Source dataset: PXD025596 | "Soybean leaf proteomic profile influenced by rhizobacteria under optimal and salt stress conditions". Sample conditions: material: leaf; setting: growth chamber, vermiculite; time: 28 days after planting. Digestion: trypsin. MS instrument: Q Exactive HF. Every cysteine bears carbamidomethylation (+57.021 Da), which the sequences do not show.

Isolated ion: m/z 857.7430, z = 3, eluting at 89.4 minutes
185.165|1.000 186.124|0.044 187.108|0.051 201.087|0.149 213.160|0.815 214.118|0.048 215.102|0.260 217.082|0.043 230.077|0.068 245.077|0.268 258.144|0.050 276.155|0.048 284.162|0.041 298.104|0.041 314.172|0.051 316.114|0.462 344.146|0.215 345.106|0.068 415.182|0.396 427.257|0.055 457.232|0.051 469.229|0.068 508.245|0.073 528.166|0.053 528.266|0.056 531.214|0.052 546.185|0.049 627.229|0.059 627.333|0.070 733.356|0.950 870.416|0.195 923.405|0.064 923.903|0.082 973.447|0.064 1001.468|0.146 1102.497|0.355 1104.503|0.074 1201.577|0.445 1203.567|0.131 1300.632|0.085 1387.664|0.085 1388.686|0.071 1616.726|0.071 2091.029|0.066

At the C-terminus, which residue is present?
Lysine, symbol K.

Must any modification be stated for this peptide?
None to report.

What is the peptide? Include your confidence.
#1 LVVDEAVNDDNSVVTMHPQTMEK, 99%

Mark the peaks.
185.17 -> a2 | 186.12 -> internal-VN-CO | 187.11 -> internal-SV | 201.09 -> internal-EA | 213.16 -> b2 | 214.12 -> internal-VN | 215.10 -> internal-VD | 217.08 -> internal-DE-CO | 230.08 -> internal-ND | 245.08 -> internal-DE | 258.14 -> y2-H2O | 276.16 -> y2 | 298.10 -> internal-DEA-H2O | 314.17 -> internal-VVD | 316.11 -> internal-DEA | 344.15 -> internal-VDE | 345.11 -> internal-NDD | 415.18 -> internal-VDEA | 427.26 -> b4 | 508.25 -> y4 | 627.33 -> b6 | 733.36 -> y6 | 870.42 -> y7 | 923.41 -> y16^2 | 923.90 -> y16^2+i | 1001.47 -> y8 | 1102.50 -> y9 | 1201.58 -> y10 | 1300.63 -> y11 | 1387.66 -> y12 | 1616.73 -> y14

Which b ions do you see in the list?
b2, b4 and b6.

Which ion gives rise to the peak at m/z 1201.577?
m/z 1201.577 is labelled y10, which refers to the last 10 residues (VTMHPQTMEK), charge 1+.